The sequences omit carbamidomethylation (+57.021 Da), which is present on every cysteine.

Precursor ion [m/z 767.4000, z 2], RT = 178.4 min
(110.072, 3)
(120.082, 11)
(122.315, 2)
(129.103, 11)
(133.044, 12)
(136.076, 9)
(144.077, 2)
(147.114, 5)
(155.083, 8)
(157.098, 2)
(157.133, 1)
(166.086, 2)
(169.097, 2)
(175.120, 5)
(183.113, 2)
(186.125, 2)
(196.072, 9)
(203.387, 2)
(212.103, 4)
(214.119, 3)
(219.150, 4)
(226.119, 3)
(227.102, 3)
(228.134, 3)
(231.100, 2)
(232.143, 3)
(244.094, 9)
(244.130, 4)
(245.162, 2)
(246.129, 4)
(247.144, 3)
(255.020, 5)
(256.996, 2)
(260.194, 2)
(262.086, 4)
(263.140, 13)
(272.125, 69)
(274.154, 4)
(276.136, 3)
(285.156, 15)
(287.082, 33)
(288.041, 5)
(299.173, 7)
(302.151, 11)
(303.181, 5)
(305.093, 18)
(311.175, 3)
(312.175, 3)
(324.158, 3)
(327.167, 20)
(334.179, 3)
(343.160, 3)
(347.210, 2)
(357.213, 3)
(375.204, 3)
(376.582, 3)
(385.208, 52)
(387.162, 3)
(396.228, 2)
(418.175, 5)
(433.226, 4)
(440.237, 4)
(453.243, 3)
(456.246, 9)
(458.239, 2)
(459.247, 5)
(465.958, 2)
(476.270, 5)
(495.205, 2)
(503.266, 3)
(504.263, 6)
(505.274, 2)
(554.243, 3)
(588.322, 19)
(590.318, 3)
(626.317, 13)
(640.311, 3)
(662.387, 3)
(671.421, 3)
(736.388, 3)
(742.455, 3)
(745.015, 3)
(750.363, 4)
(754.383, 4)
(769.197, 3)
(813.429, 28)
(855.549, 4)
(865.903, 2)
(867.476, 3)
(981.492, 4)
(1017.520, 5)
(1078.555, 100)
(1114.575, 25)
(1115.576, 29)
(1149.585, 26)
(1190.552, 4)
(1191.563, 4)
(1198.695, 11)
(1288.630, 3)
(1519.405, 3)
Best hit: [+43.0058]-DILAPNLQWHAGR
P(correct): 99%
Alternative assignments: none close
Mods: carbamylation on the N-terminus
Elemental formula: C68H104N22O19
Explained intensity: 38%
Backbone bonds with an ion: 9 of 12
Protein: Dynein axonemal assembly factor 5 (DNAAF5, Q86Y56)
Species: Homo sapiens
Residues the ladder does not order: D1-I2, P5-L7
Fragment annotation: 110.07 imm(H) | 175.12 y1 | 232.14 y2 | 244.13 a2 | 272.13 b2 | 303.18 y3 | 357.21 a3 | 385.21 b3 | 440.24 y4 | 453.24 internal PNLQ | 456.25 b4 | 626.32 y5 | 754.38 y6 | 1078.56 y9 | 1149.59 y10

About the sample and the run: Species of origin: Homo sapiens. The sample: strain: HEK293T; material: cells; method: Q Exactive, data-dependent MS/MS. The digestion used trypsin. Fragment ions were generated by HCD.